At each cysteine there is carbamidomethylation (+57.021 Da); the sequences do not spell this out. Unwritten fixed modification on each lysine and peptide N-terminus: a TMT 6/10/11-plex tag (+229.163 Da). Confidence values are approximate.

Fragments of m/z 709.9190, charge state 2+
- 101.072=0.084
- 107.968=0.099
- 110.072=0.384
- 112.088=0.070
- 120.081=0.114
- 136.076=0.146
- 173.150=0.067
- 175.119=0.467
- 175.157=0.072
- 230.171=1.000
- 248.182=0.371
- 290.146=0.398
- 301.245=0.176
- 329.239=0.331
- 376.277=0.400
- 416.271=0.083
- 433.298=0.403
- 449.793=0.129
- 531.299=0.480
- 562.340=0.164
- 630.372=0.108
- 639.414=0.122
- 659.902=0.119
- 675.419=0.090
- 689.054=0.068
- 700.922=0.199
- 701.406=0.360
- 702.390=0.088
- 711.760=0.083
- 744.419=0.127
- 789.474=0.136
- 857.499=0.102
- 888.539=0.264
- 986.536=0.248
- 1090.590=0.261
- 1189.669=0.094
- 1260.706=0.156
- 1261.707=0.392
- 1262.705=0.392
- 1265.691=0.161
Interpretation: VSDVNLEGK (confidence 99%)
Chemical formula: C56[13C]8H109N13[15N]2O20
Calculated monoisotopic mass: 1417.8182 Da
Precursor error: +3.7 ppm
Explained intensity: 55%
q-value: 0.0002
Taxon: Rattus norvegicus
Neutral mass: 1417.823 Da
Residues the ladder does not order: none
Ion assignments:
- y1, 376.28
- y2, 433.30
- y3, 562.34
- y4, 675.42
- y5, 789.47
- y6, 888.54
- y8, 1090.59
- b1, 329.24
- b2, 416.27
- b3, 531.30
- b4, 630.37
- b5, 744.42
- b6, 857.50
- b7, 986.54
- a1, 301.25
- precursor-H2O++, 700.92
- precursor-NH3++, 701.41
- tag ion, 230.17

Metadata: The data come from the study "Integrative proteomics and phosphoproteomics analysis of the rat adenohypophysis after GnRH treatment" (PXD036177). In terms of species, the sample is from Rattus norvegicus. The sample: material: adenohypophysis; multiplexed conditions: negative control and GnRH (gonadorelin) treated. Protein cleavage by trypsin. Instrument: Q Exactive HF; fragmentation: HCD.